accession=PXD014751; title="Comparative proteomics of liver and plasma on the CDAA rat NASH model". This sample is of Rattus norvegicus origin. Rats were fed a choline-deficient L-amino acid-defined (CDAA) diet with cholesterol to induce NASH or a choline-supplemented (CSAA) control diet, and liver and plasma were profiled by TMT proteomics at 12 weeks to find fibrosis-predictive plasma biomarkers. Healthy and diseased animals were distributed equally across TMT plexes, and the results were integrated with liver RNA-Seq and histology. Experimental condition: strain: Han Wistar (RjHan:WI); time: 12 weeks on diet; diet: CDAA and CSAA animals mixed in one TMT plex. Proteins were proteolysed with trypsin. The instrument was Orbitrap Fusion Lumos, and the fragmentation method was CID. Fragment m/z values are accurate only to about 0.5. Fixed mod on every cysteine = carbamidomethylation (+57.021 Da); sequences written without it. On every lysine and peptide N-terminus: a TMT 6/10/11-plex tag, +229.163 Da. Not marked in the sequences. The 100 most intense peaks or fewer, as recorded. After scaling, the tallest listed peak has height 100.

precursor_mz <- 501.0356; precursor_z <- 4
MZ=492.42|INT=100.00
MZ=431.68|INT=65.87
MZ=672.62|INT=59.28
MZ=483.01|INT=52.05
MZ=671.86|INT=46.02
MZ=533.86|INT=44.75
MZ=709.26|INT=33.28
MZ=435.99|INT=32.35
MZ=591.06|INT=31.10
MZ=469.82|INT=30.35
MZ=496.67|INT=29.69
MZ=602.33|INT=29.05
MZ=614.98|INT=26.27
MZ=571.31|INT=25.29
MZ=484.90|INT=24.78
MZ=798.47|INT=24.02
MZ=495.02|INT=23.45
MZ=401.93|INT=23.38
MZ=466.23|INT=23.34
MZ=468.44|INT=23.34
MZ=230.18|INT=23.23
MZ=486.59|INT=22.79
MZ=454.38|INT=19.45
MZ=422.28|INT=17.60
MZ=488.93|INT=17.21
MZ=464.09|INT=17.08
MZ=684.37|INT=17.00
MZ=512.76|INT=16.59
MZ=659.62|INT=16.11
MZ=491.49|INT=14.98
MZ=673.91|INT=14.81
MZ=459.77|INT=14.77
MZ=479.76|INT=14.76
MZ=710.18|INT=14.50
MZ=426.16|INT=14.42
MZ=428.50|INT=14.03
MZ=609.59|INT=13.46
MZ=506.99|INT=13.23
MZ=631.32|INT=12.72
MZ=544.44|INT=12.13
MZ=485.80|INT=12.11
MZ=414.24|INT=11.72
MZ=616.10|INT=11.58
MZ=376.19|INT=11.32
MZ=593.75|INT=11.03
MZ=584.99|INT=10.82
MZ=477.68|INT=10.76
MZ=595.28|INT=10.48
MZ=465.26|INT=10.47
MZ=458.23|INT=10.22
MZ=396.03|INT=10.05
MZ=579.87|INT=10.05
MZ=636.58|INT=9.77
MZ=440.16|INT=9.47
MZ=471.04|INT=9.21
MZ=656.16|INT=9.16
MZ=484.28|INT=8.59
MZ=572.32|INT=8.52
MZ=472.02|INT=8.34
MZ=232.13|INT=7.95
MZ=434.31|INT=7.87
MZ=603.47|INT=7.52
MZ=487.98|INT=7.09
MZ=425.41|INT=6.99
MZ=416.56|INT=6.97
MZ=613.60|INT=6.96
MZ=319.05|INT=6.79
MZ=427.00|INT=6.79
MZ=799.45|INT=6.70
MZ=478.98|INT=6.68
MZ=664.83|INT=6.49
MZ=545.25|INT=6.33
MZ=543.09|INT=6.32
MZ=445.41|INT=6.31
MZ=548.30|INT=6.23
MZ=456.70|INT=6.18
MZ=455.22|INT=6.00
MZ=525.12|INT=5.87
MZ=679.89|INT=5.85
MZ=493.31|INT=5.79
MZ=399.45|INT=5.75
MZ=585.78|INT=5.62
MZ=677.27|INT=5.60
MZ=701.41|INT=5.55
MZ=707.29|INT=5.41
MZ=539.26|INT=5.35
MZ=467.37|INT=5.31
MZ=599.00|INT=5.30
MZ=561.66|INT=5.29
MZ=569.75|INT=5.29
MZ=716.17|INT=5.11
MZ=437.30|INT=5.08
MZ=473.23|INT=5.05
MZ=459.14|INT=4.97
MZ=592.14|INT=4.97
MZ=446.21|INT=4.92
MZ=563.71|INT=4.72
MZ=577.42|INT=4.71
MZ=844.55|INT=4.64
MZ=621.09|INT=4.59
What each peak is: y2 at 232.13, y3 at 319.05, y4 at 466.23, y5 at 595.28, y6 at 709.26, y7^2 at 533.86, y8^2 at 602.33, y9^2 at 659.62, b2 at 458.23, b3 at 571.31, b4 at 684.37, b5 at 798.47, b6^2 at 468.44, b7^3 at 431.68, b8^3 at 469.82, b11^3 at 591.06, b2-H2O or y9^3 at 440.16, p-H2O^4 at 496.67, y4 iso1 at 467.37, b3 iso1 at 572.32, y6 iso1 at 710.18, b5 iso1 at 799.45
Proposed peptide: EVLLNHKNEFSGR
Confidence: very high
Molecular formula: C83[13C]8H147N23[15N]2O25
Calculated mass: 2000.1209 Da
Mass error: -3.8 ppm
Cleavages seen: 10 of 12
From protein: Cytochrome P450 2E1 (Cyp2e1, P05182)
Protein positions: 88-100
Taxon: Rattus norvegicus
Precursor neutral mass: 2000.113 Da
Order not shown by the fragments: E1-V2, G12-R13